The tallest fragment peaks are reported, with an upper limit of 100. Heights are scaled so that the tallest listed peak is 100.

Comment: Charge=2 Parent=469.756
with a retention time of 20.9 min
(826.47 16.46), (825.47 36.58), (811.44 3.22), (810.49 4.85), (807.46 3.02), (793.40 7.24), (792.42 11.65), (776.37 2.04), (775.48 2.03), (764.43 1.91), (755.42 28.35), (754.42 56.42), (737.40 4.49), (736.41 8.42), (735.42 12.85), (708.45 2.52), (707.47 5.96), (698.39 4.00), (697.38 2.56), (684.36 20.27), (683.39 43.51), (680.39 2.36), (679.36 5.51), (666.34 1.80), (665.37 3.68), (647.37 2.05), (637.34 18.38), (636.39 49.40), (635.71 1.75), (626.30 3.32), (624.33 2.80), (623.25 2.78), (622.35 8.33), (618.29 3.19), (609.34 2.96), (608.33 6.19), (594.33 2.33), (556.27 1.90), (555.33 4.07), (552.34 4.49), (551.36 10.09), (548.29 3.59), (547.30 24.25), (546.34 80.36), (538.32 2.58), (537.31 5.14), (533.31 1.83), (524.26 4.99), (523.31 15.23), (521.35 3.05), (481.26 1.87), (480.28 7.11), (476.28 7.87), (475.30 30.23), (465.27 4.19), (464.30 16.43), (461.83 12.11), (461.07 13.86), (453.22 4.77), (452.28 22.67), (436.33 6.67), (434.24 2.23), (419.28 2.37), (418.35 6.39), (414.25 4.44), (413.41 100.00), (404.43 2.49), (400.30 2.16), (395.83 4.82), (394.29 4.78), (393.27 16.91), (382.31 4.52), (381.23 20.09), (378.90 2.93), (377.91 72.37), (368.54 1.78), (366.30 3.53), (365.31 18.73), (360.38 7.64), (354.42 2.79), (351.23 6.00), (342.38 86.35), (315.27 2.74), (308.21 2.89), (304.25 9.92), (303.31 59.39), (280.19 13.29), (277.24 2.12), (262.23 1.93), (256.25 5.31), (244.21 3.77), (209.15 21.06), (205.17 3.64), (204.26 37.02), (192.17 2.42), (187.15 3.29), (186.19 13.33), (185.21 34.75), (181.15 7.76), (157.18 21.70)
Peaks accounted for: 204.26 -> y2 +GK, 303.31 -> y3 +V, 418.35 -> y4 +D, 475.30 -> y5 +G, 546.34 -> y6 +A, 683.39 -> y7 +H, 342.38 -> y7(2+), 754.42 -> y8 +A, 377.91 -> y8(2+), 825.47 -> y9 +A, 413.41 -> y9(2+), 185.21 -> b2 +IA, 256.25 -> b3 +A, 393.27 -> b4 +H, 464.30 -> b5 +A, 521.35 -> b6 +G, 636.39 -> b7 +D, 735.42 -> b8 +V, 792.42 -> b9 +G, 400.30 -> y4-H2O, 665.37 -> y7-H2O, 807.46 -> y9-H2O, 157.18 -> a2, 365.31 -> a4, 461.07 -> p-H2O(2+), 394.29 -> b4 isotope, 419.28 -> y4 isotope, 465.27 -> b5 isotope, 476.28 -> y5 isotope, 547.30 -> y6 isotope, 637.34 -> b7 isotope, 684.36 -> y7 isotope, 755.42 -> y8 isotope, 793.40 -> b9 isotope, 826.47 -> y9 isotope
Leading candidate: IAAHAGDVGK
Confidence: 0.99
Mods: none; Intensity explained: 73%; Observed mass: 937.497 Da; Residues the ladder does not order: none

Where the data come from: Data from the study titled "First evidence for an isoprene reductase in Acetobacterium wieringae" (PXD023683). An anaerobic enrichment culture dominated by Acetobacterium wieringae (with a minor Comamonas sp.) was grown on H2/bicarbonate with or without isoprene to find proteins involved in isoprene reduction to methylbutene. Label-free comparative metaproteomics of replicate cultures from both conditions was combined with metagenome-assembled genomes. Enzyme: trypsin. The spectra come from Orbitrap Fusion Lumos, and fragmentation was by HCD. Low-resolution MS/MS; allow 0.5 m/z on fragment masses.